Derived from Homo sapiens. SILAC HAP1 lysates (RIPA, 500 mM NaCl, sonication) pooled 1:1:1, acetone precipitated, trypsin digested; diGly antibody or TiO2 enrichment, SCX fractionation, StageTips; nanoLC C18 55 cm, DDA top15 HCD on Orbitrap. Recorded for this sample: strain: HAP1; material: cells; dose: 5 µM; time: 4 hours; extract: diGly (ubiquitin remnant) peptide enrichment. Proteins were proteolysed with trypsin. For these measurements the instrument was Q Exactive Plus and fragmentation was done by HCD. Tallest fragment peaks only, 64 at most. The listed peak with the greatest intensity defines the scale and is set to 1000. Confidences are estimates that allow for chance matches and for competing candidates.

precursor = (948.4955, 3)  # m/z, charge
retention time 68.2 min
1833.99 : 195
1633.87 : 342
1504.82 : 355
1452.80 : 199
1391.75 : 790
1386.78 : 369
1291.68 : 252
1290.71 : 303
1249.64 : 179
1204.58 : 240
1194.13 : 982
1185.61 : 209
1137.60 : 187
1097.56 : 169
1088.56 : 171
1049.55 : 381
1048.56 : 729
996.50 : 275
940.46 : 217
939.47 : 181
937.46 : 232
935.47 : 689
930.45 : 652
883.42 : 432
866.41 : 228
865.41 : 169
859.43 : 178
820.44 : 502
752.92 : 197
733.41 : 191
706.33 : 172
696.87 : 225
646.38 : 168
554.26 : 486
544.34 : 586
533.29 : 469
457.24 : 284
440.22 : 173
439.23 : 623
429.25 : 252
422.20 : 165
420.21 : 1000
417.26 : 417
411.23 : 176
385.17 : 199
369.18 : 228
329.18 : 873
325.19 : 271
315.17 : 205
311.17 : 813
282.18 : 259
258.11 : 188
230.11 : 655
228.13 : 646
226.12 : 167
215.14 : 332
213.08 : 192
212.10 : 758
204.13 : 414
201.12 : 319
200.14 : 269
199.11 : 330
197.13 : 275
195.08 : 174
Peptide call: GGITQPNINDSLEITK[+114.0429]LDSSIISEGK
Estimated confidence: confident
Elemental formula: C120H203N33O46
Mass error: +3.0 ppm
Intensity explained: 67%
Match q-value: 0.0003
Source protein: Cell division cycle protein 27 homolog (CDC27, P30260)
Protein positions: 416-441
Organism: Homo sapiens
Neutral mass: 2842.465 Da
Residues whose order the peaks leave open: G1-I3, P6-N7, I8-D10, S11-L12, S23-E24, G25-K26
Ions assigned: 197.13 -> internal IT-18 | 200.14 -> a3 | 201.12 -> internal SL | 204.13 -> y2 | 212.10 -> internal PN | 215.14 -> internal IT | 226.12 -> internal QP | 228.13 -> b3 | 230.11 -> internal TQ | 311.17 -> b4-18 | 315.17 -> y3-18 | 325.19 -> internal PNI | 329.18 -> b4 | 420.21 -> y4 | 429.25 -> a5 | 439.23 -> b5-18 | 440.22 -> b5-17 | 457.24 -> b5 | 533.29 -> y5 | 554.26 -> internal PNIND | 646.38 -> y6 | 733.41 -> y7 | 752.92 -> y13^2+ | 820.44 -> y8 | 935.47 -> y9 | 1048.56 -> y10 | 1088.56 -> y19^2+ | 1185.61 -> y21-17^2+ | 1194.13 -> y21^2+ | 1249.64 -> y22-17^2+ | 1290.71 -> y11 | 1391.75 -> y12 | 1504.82 -> y13 | 1633.87 -> y14 | 1833.99 -> y16